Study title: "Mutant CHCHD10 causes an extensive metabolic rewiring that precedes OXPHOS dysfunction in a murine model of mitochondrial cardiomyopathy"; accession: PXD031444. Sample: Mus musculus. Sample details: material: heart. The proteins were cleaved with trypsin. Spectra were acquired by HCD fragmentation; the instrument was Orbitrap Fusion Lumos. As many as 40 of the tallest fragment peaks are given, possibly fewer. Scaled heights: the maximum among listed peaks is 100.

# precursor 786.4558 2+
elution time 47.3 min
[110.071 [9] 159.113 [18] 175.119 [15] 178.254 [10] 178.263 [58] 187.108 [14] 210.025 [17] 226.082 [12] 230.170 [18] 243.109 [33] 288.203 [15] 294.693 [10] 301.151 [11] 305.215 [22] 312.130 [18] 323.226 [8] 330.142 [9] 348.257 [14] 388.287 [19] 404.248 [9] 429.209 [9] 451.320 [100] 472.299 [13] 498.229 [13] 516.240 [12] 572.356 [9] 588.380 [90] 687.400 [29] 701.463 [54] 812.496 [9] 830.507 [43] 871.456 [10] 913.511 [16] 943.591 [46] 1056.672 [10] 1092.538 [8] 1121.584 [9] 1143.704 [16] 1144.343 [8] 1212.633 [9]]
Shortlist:
1. SVNQSLLELHK[+304.2071] (very high, 99%)
Mods: a TMTpro tag on K11; Elemental formula: C63[13C]7H119N17[15N]2O21; Calculated mass: 1570.9003 Da; Precursor mass error: -2.1 ppm; From protein: Ferritin heavy chain (Fth1, P09528); Position in protein: 110-120; Neutral mass: 1570.897 Da; Order not fixed by the main ion series: S1-V2
Fragment ions:
| m/z | ion |
|---|---|
| 110.071 | immonium H |
| 159.113 | a2 |
| 187.108 | b2 |
| 243.109 | int. NQ |
| 301.151 | b3 |
| 305.215 | cleaved tag |
| 312.130 | int. NQS-H2O |
| 330.142 | int. NQS |
| 429.209 | b4 |
| 451.320 | y1 |
| 472.299 | y5++ |
| 498.229 | b5-H2O |
| 516.240 | b5 |
| 572.356 | y7++ |
| 588.380 | y2 |
| 701.463 | y3 |
| 812.496 | y4-H2O |
| 830.507 | y4 |
| 871.456 | b8 |
| 943.591 | y5 |
| 1056.672 | y6 |
| 1121.584 | b10 |
| 1143.704 | y7 |